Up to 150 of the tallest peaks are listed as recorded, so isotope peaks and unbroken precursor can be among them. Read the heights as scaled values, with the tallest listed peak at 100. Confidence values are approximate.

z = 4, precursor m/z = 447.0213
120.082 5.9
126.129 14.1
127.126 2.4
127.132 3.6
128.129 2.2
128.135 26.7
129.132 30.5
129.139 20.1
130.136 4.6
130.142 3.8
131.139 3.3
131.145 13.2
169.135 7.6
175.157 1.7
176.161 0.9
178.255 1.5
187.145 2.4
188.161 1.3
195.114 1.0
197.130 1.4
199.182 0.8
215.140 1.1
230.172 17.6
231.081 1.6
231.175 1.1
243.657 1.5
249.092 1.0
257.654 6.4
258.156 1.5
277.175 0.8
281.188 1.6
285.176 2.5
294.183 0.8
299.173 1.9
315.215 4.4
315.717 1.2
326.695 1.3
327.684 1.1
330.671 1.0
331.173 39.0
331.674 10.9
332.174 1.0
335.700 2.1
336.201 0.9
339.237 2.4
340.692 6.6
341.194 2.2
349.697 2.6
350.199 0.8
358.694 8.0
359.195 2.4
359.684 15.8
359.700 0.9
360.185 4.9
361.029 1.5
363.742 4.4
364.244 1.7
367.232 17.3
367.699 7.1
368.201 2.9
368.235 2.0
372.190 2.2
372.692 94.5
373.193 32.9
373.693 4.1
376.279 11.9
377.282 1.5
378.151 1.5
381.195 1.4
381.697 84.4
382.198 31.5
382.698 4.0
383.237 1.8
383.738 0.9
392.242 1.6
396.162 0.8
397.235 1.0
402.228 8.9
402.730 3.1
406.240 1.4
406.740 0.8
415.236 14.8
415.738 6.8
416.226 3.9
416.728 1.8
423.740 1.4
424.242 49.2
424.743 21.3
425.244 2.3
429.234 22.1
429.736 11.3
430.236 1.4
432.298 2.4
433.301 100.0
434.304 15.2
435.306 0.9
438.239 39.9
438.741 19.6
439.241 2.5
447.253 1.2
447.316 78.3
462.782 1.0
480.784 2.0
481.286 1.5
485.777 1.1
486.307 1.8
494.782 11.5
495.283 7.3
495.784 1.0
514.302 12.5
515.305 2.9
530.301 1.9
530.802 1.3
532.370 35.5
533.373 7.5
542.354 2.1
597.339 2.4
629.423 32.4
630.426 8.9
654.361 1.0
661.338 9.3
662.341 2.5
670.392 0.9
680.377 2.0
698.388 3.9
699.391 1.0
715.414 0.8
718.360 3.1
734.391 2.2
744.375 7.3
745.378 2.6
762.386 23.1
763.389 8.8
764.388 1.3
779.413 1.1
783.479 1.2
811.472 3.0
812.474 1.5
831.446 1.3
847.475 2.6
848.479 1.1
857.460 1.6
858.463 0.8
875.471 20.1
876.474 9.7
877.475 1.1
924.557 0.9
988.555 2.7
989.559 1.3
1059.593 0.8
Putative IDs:
  (+229.16)-HFM(+15.99)TLLAPPVGK(+229.16) (99%)
Molecular formula: C78[13C]8H139N17[15N]2O19S; Calculated monoisotopic mass: 1784.0424 Da; Precursor mass error: +7.6 ppm; Backbone bonds with an ion: 11 of 11; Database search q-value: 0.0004; Protein: Putative formate dehydrogenase formation protein FdhE (Dhaf_4268, B8FUK3); Protein positions: 140-151; Taxon: Desulfitobacterium hafniense
Fragment ions:
120.082: F immonium
126.129: reporter ion
127.126: reporter ion
127.132: reporter ion
128.129: reporter ion
128.135: reporter ion
129.132: reporter ion
129.139: reporter ion
130.136: reporter ion
130.142: reporter ion
131.139: reporter ion
131.145: reporter ion
169.135: int PV-CO
187.145: int TL-CO
195.114: int PP
197.130: int PV
215.140: int TL
230.172: intact tag
231.081: int M(+15.99)T-H2O
231.175: intact tag iso1
249.092: int M(+15.99)T
257.654: b2²⁺
258.156: b2²⁺ iso1
294.183: int PPV
315.215: y4²⁺
315.717: y4²⁺ iso1
331.173: b3²⁺
331.674: b3²⁺ iso1
332.174: b3²⁺ iso2
339.237: a1
363.742: y5²⁺
364.244: y5²⁺ iso1
367.232: b1
368.235: b1 iso1
372.692: b4-H2O²⁺
373.193: b4-H2O²⁺ iso1
373.693: b4-H2O²⁺ iso2
376.279: y1
377.282: y1 iso1
378.151: int FM(+15.99)T-H2O
381.697: b4²⁺
382.198: b4²⁺ iso1
382.698: b4²⁺ iso2
396.162: int FM(+15.99)T
429.234: b5-H2O²⁺
429.736: b5-H2O²⁺ iso1
430.236: b5-H2O²⁺ iso2
433.301: y2
434.304: y2 iso1
435.306: y2 iso2
438.239: b5²⁺
438.741: b5²⁺ iso1
439.241: b5²⁺ iso2
485.777: b6-H2O²⁺
486.307: a2
494.782: b6²⁺
495.283: b6²⁺ iso1
495.784: b6²⁺ iso2
514.302: b2
515.305: b2 iso1
530.301: b7²⁺
530.802: b7²⁺ iso1
532.370: y3
533.373: y3 iso1
597.339: b3-CH4SO
629.423: y4
630.426: y4 iso1
661.338: b3
662.341: b3 iso1
698.388: b4-CH4SO
699.391: b4-CH4SO iso1
734.391: a4
744.375: b4-H2O
745.378: b4-H2O iso1
762.386: b4
763.389: b4 iso1
764.388: b4 iso2
811.472: b5-CH4SO
812.474: b5-CH4SO iso1
847.475: a5
848.479: a5 iso1
857.460: b5-H2O
858.463: b5-H2O iso1
875.471: b5
876.474: b5 iso1
877.475: b5 iso2
924.557: b6-CH4SO
988.555: b6
989.559: b6 iso1
1059.593: b7

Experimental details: The material is from Desulfitobacterium hafniense DCB-2. The sample: strain: DCB-2; material: cells; extract: OFF-Gel peptide fraction; fraction: 12. Digested with trypsin. Instrument: Orbitrap Fusion Lumos (fragmentation by HCD).